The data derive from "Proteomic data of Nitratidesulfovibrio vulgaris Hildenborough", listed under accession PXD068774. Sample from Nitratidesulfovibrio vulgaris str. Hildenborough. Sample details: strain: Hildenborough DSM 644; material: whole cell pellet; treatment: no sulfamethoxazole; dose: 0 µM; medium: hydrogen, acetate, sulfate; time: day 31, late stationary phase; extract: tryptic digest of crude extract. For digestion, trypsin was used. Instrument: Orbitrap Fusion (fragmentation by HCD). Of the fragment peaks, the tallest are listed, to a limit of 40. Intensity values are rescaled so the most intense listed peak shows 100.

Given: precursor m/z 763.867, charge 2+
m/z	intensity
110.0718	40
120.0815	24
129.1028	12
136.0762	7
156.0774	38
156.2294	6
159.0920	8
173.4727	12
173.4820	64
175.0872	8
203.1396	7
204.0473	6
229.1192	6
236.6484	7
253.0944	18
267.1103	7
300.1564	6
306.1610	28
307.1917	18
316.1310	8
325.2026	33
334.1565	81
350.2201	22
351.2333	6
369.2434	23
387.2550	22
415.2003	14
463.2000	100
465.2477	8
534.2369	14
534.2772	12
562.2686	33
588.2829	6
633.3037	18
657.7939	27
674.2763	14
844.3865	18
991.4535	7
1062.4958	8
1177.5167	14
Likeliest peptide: VLHDAFGLSSNTEH
Match confidence: 99%
PTMs: none | Theoretical neutral mass: 1525.7161 Da | Taxon: Nitratidesulfovibrio vulgaris | Precursor neutral mass: 1525.719 Da | Order not fixed by the main ion series: V1-L2, G7-L8, S9-E13
Explained peaks:
- H immonium, 110.0718
- y1+, 156.0774
- y12++, 657.7939
- F immonium, 120.0815
- b3+, 350.2201
- y8+, 844.3865
- y11+, 1177.5167
- y6+, 674.2763
- b4+, 465.2477
- y10+, 1062.4958
- y2-H2O+, 267.1103
- y9+, 991.4535